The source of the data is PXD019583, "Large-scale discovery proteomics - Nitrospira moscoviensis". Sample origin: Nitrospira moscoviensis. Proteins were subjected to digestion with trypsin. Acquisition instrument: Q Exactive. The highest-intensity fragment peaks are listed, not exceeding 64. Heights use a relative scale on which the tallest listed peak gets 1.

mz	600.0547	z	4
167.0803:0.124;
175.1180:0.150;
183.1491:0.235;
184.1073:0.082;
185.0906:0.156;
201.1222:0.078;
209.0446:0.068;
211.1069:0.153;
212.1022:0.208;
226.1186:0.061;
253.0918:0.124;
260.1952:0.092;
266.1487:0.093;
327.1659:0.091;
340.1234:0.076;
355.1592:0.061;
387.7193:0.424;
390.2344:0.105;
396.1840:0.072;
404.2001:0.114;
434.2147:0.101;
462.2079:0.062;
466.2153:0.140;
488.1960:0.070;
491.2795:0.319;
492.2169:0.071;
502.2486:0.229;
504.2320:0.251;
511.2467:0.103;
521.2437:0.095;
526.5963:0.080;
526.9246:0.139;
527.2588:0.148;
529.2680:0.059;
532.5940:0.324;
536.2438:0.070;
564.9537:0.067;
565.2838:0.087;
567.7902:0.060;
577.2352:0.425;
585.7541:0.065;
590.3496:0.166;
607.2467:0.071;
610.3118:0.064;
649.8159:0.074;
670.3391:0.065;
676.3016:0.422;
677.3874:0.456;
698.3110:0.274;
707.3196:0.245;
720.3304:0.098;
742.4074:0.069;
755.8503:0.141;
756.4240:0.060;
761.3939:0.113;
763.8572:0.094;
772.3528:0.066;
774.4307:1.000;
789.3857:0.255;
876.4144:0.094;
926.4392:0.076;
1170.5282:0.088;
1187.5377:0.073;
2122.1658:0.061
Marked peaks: y4 = 390.23; y5 = 491.28; y6 = 590.35; y7 = 677.39; y8 = 774.43; y8^2 = 387.72; b2 = 211.11; b4 = 462.21; b5 = 577.24; b6 = 676.30; b7 = 789.39; b8 = 926.44; b9^2 = 521.24; b10 = 1170.53; b10^2 = 585.75; b11^2 = 649.82; b12^2 = 707.32; b13^2 = 755.85; b13^3 = 504.23; y8-H2O = 756.42; b7-NH3 = 772.35; b12-H2O^2 = 698.31; a4 = 434.21; a7 = 761.39; PS-H2O internal = 167.08; PS internal = 185.09; VT internal = 201.12; HD internal = 253.09; DEKD internal = 488.20
Rank 1: LN(-nh3)NHDVLHDEKDPLPSVTGSVK (confidence 0.45); alternatively LNN(-nh3)HDVLHDEKDPLPSVTGSVK (confidence 0.25)
The site of the modification is ambiguous.